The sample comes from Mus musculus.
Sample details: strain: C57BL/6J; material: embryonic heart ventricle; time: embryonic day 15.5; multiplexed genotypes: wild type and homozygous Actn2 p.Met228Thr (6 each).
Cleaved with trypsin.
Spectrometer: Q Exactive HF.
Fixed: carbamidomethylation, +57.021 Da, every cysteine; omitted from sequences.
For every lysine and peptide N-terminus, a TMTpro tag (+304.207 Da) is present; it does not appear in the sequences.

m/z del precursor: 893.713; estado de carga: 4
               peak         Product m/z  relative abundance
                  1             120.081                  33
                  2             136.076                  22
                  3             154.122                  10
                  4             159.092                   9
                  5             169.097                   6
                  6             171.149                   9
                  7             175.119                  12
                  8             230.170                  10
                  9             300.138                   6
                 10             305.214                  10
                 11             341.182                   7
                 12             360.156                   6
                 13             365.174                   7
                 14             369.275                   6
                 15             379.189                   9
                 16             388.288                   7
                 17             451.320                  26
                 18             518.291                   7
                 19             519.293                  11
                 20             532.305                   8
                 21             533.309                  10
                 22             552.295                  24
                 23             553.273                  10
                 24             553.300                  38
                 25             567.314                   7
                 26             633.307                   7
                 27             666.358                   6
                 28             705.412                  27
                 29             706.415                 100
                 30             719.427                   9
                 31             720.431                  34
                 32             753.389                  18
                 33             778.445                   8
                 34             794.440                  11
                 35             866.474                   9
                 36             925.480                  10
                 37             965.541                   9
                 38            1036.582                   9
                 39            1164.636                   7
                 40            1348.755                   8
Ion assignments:
175.119: y1
553.273: y5
666.358: y6
753.389: y7
866.474: y8
965.541: y9
1036.582: y10
1164.636: y11
1348.755: y13
553.300: b2
794.440: b4
925.480: b5
300.138: PAM internal
633.307: PAMYVA internal
120.081: immonium F
136.076: immonium Y
305.214: tag ion
Peptide candidates:
  M[Oxidation]TQIMFETFNVPAMYVAIQAVLSLYASGR | 0.70
  MTQIM[Oxidation]FETFNVPAMYVAIQAVLSLYASGR | 0.20
Same sequence; the site is what is uncertain.